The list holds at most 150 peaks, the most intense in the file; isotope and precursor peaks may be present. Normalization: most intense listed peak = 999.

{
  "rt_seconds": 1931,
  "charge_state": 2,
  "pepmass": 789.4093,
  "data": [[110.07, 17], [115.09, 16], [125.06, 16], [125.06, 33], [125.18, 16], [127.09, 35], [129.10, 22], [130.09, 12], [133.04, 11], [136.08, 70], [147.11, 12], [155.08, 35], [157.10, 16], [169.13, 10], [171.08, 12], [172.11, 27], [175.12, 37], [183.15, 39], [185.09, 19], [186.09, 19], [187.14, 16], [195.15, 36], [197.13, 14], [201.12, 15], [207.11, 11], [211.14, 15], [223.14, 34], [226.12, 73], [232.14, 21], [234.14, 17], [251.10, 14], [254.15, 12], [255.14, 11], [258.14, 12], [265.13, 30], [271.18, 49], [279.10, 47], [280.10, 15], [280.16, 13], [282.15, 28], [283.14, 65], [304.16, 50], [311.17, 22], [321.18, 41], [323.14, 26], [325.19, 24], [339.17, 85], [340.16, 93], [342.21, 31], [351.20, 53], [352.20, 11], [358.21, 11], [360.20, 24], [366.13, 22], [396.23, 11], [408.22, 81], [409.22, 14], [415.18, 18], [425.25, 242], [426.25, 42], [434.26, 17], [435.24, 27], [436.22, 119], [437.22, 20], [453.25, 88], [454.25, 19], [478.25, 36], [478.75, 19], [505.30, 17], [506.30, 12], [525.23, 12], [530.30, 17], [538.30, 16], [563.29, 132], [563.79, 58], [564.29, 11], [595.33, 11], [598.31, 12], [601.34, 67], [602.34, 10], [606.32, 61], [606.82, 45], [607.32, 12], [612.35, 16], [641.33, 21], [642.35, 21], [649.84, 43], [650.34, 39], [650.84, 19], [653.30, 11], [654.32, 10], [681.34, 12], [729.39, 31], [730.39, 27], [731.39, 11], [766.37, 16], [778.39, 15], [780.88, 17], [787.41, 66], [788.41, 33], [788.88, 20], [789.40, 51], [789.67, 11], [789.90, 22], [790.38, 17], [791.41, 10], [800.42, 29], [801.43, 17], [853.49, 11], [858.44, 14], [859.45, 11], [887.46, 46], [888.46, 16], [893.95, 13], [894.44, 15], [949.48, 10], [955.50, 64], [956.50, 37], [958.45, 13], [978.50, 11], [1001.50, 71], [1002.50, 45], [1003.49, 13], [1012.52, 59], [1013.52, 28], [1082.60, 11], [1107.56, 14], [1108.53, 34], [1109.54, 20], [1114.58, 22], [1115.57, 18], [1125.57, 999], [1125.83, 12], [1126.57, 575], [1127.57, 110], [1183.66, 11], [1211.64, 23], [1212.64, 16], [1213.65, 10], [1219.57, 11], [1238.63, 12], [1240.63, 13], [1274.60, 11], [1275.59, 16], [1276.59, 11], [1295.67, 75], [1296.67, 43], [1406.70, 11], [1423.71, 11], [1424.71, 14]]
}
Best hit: GPQGLP(+15.99)GPAGEAGIQGR
Estimated confidence: 0.90
Other candidates: none
Modifications: oxidation on P6 | Elemental formula: C66H108N22O23 | Calculated mass: 1576.7958 Da | Error: +5.2 ppm | Intensity explained: 62% | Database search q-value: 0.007 | Measured neutral mass: 1576.804 Da
Peak labels:
y12	1125.57
y12 iso1	1126.57
a5	425.25
y12(2+)	563.29
b5-NH3	436.22
y12 iso2	1127.57
b4	340.16
b5	453.25
internal P(+15.99)GPA	339.17
y14	1295.67
internal PQ	226.12
y6	601.34
y8	787.41
b3	283.14
y10	955.50
y11	1012.52
y12(2+) iso1	563.79
y14 iso1	1296.67
a5 iso1	426.25
y10 iso1	956.50
y1	175.12
y10(2+)	478.25
b2	155.08
a2	127.09
y12-NH3	1108.53
y8 iso1	788.41
b3-H2O	265.13
y11 iso1	1013.52
b5-H2O	435.24
b4-NH3	323.14
y3	360.20
y2	232.14
y12-NH3 iso1	1109.54
b5-NH3 iso1	437.22
b5 iso1	454.25
internal QG	186.09
y10(2+) iso1	478.75
y5	530.30
y12-H2O	1107.56
y9	858.44
internal P(+15.99)G	171.08
internal P(+15.99)GPAGE	525.23
a3	255.14
y15-NH3	1406.70
b9	791.41
y6 iso1	602.34

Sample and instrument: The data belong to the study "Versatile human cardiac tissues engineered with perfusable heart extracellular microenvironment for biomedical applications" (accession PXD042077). Sample: Sus scrofa domesticus. Porcine hearts decellularized and processed to ECM hydrogel; bottom-up proteomics digestion; LC-MS/MS on Q Exactive HF. Conditions of this sample: material: decellularized heart extracellular matrix hydrogel. Protein cleavage by trypsin. Fragmentation was carried out by HCD, with Q Exactive HF as the instrument.